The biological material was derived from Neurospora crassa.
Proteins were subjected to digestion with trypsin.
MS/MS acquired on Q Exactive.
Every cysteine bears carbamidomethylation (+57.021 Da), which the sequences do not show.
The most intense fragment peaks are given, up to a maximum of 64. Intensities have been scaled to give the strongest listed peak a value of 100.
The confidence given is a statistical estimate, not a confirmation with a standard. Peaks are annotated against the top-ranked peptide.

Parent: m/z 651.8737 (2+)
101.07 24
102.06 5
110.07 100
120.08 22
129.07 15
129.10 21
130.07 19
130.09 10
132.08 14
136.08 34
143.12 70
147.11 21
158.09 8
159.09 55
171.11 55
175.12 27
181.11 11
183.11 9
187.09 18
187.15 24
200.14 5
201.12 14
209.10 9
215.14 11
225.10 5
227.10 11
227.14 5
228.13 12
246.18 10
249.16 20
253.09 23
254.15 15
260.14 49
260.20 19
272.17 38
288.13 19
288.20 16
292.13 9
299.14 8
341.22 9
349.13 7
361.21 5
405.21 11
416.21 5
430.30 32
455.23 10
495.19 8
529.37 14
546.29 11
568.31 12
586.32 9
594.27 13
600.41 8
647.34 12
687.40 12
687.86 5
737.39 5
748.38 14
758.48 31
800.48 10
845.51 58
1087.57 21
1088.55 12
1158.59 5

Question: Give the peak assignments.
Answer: 129.10 is y1-H2O | 130.09 is y1-NH3 | 143.12 is a2 | 147.11 is y1 | 159.09 is W immonium | 171.11 is b2 | 228.13 is int AVG | 254.15 is b3-H2O | 260.20 is y2 | 341.22 is int AVGL | 430.30 is y4 | 529.37 is y5 | 600.41 is y6 | 758.48 is y8 | 845.51 is y9

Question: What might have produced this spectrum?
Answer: AVTWSGTAVGLIK
Confidence: 99%

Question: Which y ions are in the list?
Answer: y1, y2, y4, y5, y6, y8 and y9.